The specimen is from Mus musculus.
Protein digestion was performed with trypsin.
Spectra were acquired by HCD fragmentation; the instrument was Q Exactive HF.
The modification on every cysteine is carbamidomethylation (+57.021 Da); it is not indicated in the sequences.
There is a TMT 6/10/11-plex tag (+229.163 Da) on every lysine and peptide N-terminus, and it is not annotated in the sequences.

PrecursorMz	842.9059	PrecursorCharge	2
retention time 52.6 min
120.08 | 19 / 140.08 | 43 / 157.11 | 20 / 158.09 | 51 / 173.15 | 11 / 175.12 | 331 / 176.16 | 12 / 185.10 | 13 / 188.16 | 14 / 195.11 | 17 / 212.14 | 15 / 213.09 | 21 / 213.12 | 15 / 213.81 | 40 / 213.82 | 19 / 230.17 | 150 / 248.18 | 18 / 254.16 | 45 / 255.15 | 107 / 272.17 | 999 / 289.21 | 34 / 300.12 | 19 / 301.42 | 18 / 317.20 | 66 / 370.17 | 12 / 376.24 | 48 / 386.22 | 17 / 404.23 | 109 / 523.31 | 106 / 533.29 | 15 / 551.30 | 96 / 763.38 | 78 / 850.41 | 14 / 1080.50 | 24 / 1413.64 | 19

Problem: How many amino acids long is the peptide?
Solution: Its length is 13 residues.

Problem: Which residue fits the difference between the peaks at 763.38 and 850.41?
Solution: Subtraction gives 87.03, which matches the residue mass of serine (S) (87.03).

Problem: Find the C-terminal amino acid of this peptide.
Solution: Arginine, written R.

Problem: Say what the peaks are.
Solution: 175.12: y1+ +R | 272.17: y2+ +P | 317.20: b1+ +S | 404.23: b2+ +S | 551.30: b3+ +F | 763.38: b5+ +PD | 850.41: b6+ +S | 1080.50: b8+ +TE | 1413.64: b11+ +AFD | 157.11: y1-H2O+ | 158.09: y1-NH3+ | 254.16: y2-H2O+ | 255.15: y2-NH3+ | 370.17: y3-NH3+ | 386.22: b2-H2O+ | 533.29: b3-H2O+ | 289.21: a1+ | 376.24: a2+ | 523.31: a3+ | 213.09: int(PD) | 300.12: int(PDS) | 120.08: Imm-F | 230.17: intact tag

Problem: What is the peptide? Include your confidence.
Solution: SSFPDSTEAFDPR - very strong

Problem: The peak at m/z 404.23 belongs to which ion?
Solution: m/z: 404.23 | Ion: b2+ | Description: the first 2 residues (SS), charge 1+

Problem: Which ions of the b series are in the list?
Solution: b1, b2, b3, b5, b6, b8 and b11.

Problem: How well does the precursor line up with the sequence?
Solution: A theoretical m/z of 842.9044 puts the error at +1.7 ppm.

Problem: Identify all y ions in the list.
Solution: y1 and y2.